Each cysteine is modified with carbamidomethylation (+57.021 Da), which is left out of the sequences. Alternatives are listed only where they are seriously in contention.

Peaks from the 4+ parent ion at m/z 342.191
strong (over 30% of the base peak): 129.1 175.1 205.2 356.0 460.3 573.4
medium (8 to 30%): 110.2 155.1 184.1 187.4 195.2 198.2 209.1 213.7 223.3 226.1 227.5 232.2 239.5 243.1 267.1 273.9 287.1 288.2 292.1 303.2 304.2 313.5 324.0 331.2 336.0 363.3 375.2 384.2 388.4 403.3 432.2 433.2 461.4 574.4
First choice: NKKMPGHLGVER
Assignment confidence: almost certain, 99%
Share of listed intensity explained: 43%
Cleavages seen: 8 of 11
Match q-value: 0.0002
From protein: Large ribosomal subunit protein uL3 (rplC, A9W4Q1)
Taxon: Methylorubrum extorquens
Observed mass: 1364.735 Da
Matched peaks: 460.3 y(4), 573.4 y(5), 175.1 y(1), 356.0 y(6)(2+), 461.4 y(4)+i, 384.2 y(7)(2+), 226.1 b(2)-NH3, 304.2 y(2), 243.1 b(2), 403.3 y(3), 388.4 b(7)-H2O(2+), 287.1 y(2)-NH3 or y(5)(2+), 110.2 H immonium

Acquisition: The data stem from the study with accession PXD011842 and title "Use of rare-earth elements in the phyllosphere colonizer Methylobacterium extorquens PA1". The specimen is from Methylorubrum extorquens PA1. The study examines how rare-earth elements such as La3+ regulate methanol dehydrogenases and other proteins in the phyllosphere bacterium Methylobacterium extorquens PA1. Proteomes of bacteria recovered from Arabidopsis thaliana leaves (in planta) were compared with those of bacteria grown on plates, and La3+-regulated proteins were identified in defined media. Sample details: strain: PA1; material: bacterial cells. Protease used: trypsin. Note that the data were acquired on Orbitrap Fusion with HCD fragmentation. Low-resolution MS/MS; allow 0.5 m/z on fragment masses.